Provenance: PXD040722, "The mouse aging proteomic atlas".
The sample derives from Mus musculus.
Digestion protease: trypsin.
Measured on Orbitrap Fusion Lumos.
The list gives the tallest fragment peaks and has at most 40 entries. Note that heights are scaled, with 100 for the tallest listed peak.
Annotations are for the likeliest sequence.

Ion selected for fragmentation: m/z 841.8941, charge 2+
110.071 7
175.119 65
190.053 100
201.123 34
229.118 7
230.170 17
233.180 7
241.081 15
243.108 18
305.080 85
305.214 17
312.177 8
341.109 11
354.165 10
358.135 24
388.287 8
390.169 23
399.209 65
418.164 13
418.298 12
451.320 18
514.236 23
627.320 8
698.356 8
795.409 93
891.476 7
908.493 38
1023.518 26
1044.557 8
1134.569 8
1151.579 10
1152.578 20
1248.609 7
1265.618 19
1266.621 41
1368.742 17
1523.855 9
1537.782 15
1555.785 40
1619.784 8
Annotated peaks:
y1 +R	175.119
y2 +H	312.177
y3 +S	399.209
y4 +D	514.236
y5 +I	627.320
y6 +A	698.356
y7 +P	795.409
y8 +L	908.493
y9 +D	1023.518
y10 +Q	1151.579
y11 +N	1265.618
b1 +[+42.0106]-M[+15.9949]	190.053
b2 +D	305.080
b3 +I	418.164
b2-CH4SO	241.081
b3-CH4SO	354.165
a3	390.169
internal DI-CO	201.123
internal DI	229.118
internal NQ	243.108
internal NQD	358.135
imm H	110.071
Best candidate: [+42.0106]-M[+15.9949]DINQDLPAIDSHR
Posterior probability: 99%
Alternatives: none
Mods: acetylation on the N-terminus and oxidation on M1; Chemical formula: C69H111N21O26S; Monoisotopic mass: 1681.7730 Da; Error: +0.4 ppm; Intensity explained: 72%; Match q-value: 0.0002; Observed mass: 1681.774 Da; Order taken from the database: none